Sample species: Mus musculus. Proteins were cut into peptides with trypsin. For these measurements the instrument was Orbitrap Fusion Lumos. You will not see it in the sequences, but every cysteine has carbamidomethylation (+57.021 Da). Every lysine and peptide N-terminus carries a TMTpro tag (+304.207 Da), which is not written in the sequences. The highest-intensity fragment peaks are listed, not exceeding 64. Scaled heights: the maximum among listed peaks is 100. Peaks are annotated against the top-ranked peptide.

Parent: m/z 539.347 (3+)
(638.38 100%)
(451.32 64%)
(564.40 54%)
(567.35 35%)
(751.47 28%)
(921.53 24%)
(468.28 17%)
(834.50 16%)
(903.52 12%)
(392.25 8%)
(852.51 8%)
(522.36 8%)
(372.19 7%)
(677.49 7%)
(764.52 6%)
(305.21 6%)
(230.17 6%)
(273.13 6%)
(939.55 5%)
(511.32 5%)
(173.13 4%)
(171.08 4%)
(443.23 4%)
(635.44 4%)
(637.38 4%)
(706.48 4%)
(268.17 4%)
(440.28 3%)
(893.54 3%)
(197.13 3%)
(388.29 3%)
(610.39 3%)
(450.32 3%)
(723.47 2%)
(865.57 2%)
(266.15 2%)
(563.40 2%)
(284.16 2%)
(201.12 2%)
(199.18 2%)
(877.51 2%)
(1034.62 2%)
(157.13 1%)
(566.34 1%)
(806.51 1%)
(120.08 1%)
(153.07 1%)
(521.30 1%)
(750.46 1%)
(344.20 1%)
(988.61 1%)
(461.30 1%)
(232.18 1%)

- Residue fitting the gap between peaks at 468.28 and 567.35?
  Spacing 99.07 -> valine (V), residue mass 99.07.

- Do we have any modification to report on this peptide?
  None.

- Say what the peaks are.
  internal-SL-28 = 173.13; internal-SL = 201.12; intact tag = 305.21; a1 = 440.28; y1 = 451.32; b1 = 468.28; y2 = 564.40; b2 = 567.35; a3 = 610.39; b3 = 638.38; y3 = 677.49; a4 = 723.47; b4 = 751.47; y4 = 764.52; b5-18 = 834.50; b5 = 852.51; y5 = 865.57; b6-18 = 921.53; b6 = 939.55; b7-18 = 1034.62

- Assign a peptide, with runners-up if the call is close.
  #1 YVALTSLLK: 99%

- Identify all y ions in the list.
  y1, y2, y3, y4 and y5.

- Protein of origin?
  AP-1 complex subunit gamma-1 (Ap1g1, P22892), residues 326 to 334.

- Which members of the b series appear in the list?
  b1, b2, b3, b4, b5 and b6.